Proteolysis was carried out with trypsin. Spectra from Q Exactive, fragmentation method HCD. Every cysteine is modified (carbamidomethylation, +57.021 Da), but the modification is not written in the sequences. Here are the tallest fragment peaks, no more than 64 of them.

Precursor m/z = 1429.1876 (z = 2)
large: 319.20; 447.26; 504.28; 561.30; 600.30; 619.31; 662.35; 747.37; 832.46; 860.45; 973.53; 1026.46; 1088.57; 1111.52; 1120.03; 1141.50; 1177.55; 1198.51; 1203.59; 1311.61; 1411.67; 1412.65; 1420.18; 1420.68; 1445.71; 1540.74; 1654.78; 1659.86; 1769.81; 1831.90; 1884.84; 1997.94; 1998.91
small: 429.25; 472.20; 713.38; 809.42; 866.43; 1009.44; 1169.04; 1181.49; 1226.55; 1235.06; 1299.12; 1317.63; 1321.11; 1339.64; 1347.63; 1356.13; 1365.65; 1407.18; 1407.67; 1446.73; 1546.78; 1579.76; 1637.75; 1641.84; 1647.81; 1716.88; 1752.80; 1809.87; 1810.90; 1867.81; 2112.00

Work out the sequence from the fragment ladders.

The precursor's neutral mass is 2856.361 Da, given m/z 1429.1876 and charge 2+.

y ions, from the C-terminus, starting at water plus a proton (19.018):
y 319.20: +300.18 = an unresolved gap
y 447.26: +128.06 = Q
y 561.30: +114.04 = N
y 662.35: +101.05 = T
y 809.42: +147.07 = F
y 866.43: +57.01 = G
y 1026.46: +160.03 = C(+57.02)
y 1141.50: +115.04 = D
y 1198.51: +57.01 = G
y 1311.61: +113.10 = L/I
y 1412.65: +101.04 = T
y 1540.74: +128.09 = K
y 1654.78: +114.04 = N
y 1769.81: +115.03 = D
y 1884.84: +115.03 = D
y 1997.94: +113.10 = L/I
From the last y ion to the intact peptide (MH+): 859.43 = an unresolved gap

b series, read from the N-terminus, starting from a proton (1.007):
b 504.28: +503.27 = an unresolved gap
b 619.31: +115.03 = D
b 747.37: +128.06 = Q
b 860.45: +113.08 = L/I
b 973.53: +113.08 = L/I
b 1088.57: +115.04 = D
b 1203.59: +115.02 = D
b 1317.63: +114.04 = N
b 1445.71: +128.08 = K
b 1659.86: +214.15 = a gap that may be L/I + T (this step gives no order)
b 1716.88: +57.02 = G
b 1831.90: +115.02 = D

Reading, N- to C-terminus: <gap 503.27>DQLLDDNKTLGDCGFTNQ<gap 300.18> (unresolved stretches are given as masses). I and L are not distinguished.

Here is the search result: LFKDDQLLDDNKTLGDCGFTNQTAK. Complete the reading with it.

LFKD weighs 503.274, for the gap of 503.27.
TAK weighs 300.180, for the gap of 300.18.
Whole peptide: calculated 2856.360 Da, measured 2856.361.

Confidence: 99%
Assignments: y3+ at 319.20, y4+ at 447.26, y5+ at 561.30, y6+ at 662.35, y7+ at 809.42, y8+ at 866.43, y9+ at 1026.46, y10+ at 1141.50, y11+ at 1198.51, y12+ at 1311.61, y13+ at 1412.65, y14+ at 1540.74, y15+ at 1654.78, y16+ at 1769.81, y17+ at 1884.84, y18+ at 1997.94, y20++ at 1120.03, y21++ at 1177.55, y22++ at 1235.06, y23++ at 1299.12, b4+ at 504.28, b5+ at 619.31, b6+ at 747.37, b7+ at 860.45, b8+ at 973.53, b9+ at 1088.57, b10+ at 1203.59, b11+ at 1317.63, b12+ at 1445.71, b13+ at 1546.78, b14+ at 1659.86, b15+ at 1716.88, b16+ at 1831.90, b24++ at 1356.13, y4-H2O+ at 429.25, y9-NH3+ at 1009.44, y11-NH3+ at 1181.49, y15-NH3+ at 1637.75, y16-NH3+ at 1752.80, y17-NH3+ at 1867.81, y20-NH3++ at 1111.52, y21-NH3++ at 1169.04, y22-NH3++ at 1226.55, b14-H2O+ at 1641.84, b24-NH3++ at 1347.63, a7+ at 832.46, precursor-H2O++ at 1420.18, precursor-NH3++ at 1420.68, int(DDQL) at 472.20